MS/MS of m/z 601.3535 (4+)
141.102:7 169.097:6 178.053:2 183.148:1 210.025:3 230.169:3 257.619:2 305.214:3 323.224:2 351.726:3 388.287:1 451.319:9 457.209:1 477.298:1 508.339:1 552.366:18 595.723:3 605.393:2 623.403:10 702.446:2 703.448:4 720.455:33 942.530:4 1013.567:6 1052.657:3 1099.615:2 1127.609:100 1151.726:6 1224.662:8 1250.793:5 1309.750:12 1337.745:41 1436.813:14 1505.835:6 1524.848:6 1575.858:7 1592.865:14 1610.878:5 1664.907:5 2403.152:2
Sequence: [TMTpro]-K[TMTpro]SEVVVVC[Carbamidomethyl]GPSGSGK[TMTpro]
Match probability: 90%
Modified residues: a TMTpro tag on the N-terminus, a TMTpro tag on K1, carbamidomethylation on C8 and a TMTpro tag on K15; Elemental formula: C86[13C]21H183N21[15N]6O31S; Matched intensity: 8%; Measured neutral mass: 2401.385 Da; Order taken from the database: K1-E3, V7-S13
Peaks accounted for:
451.319  y1 +K[TMTpro]
508.339  y2 +G
477.298  b3++ +[TMTpro]-K[TMTpro]SE
1052.657  b4 +V
1151.726  b5 +V
1250.793  b6 +V
305.214  intact tag
Probably co-isolated: [TMTpro]-ATPRPDANPLVSSAPATK[TMTpro], 4+, precursor 601.10. Ions: y2 552.366, y3 623.403, y4 720.455, b6 942.530, b7 1013.567, b8 1127.609, b9 1224.662, b10 1337.745, b11 1436.813, b13 1610.878

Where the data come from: Proteolytic enzyme: trypsin. Recorded on Orbitrap Exploris 480. Fragments with a clear isotope pattern were recalculated as singly charged ions.